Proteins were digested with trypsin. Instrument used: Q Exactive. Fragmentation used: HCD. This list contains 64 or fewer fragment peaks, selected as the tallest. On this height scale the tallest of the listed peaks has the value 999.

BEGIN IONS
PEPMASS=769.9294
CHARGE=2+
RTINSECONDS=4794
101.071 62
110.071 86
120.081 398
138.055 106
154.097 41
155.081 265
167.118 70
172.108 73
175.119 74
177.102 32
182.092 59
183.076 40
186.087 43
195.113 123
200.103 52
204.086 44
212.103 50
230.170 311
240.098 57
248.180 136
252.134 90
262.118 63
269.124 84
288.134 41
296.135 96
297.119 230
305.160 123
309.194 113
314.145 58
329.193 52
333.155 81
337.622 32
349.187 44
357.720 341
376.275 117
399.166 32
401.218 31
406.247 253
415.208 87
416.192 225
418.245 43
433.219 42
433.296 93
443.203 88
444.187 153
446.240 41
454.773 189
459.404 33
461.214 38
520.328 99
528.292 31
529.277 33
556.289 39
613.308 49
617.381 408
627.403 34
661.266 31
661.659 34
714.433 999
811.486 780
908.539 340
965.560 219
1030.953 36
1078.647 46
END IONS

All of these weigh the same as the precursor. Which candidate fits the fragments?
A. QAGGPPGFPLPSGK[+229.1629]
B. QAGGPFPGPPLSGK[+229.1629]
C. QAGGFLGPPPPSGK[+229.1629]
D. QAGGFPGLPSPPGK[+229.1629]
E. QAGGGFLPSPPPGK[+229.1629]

C. b and y ions that find a matching peak: 6 for A, 5 for B, 13 for C, 9 for D and 8 for E.

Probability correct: 99%
Assigned peaks: 714.433 y5, 811.486 y6, 617.381 y4, 120.081 imm F, 908.539 y7, 230.170 intact tag, 155.081 internal-GP, 297.119 b4-NH3, 965.560 y8, 454.773 y7^2, 444.187 b5-NH3, 195.113 internal-PP, 376.275 y1, 520.328 y3, 296.135 b4-H2O, 433.296 y2, 252.134 internal-GPP, 443.203 b5-H2O, 333.155 internal-AGGF, 172.108 a2, 167.118 internal-PP-CO, 262.118 internal-GGF, 101.071 a1, 182.092 b2-H2O, 314.145 b4, 240.098 b3-NH3, 200.103 b2, 613.308 b7-H2O, 1078.647 y9, 349.187 internal-GPPP, 186.087 internal-AGG, 433.219 a5, 183.076 b2-NH3, 556.289 b6-H2O, 461.214 b5